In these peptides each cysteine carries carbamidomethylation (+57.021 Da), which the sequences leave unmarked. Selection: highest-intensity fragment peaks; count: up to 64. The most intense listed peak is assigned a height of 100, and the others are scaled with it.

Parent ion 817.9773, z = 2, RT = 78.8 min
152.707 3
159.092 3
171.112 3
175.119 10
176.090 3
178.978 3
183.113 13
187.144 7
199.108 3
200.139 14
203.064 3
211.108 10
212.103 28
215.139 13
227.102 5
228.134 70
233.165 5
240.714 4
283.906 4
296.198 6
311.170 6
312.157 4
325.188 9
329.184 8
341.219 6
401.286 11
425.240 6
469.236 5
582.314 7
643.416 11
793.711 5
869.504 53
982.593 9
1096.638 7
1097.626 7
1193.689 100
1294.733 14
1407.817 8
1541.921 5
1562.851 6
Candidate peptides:
  LNITPNLPELELIR - firm
PTMs: none
Calculated mass: 1633.9403 Da
Intensity explained: 84%
Cleavages seen: 9 of 13
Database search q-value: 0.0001
Taxon: Madurella mycetomatis
Observed mass: 1633.940 Da
Order not shown by the fragments: L1-N2, P8-E9, L10-E11
Peak annotations: internal TP-CO 171.112, y1 175.119, internal IT-CO 187.144, internal TP 199.108, a2 200.139, b2-NH3 211.108, internal PN 212.103, internal IT 215.139, internal PE 227.102, b2 228.134, internal NIT-H2O 311.170, internal PNL 325.188, internal NIT 329.184, b3 341.219, y3 401.286, b4-NH3 425.240, internal PELEL 582.314, y5 643.416, y7 869.504, y8 982.593, y9 1096.638, y10 1193.689, y11 1294.733, y12 1407.817

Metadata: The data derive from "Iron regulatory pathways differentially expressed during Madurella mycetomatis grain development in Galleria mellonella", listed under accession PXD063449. The sample comes from Madurella mycetomatis. Sample conditions: strain: MM55; material: mycelia; treatment: iron limitation; time: 7 days; medium: iron-deplete yeast nitrogen base with glucose and glutamine, pH 6.5; extract: SDS lysate, FASP tryptic digest. Protease: trypsin. Recorded with HCD fragmentation (instrument: Q Exactive).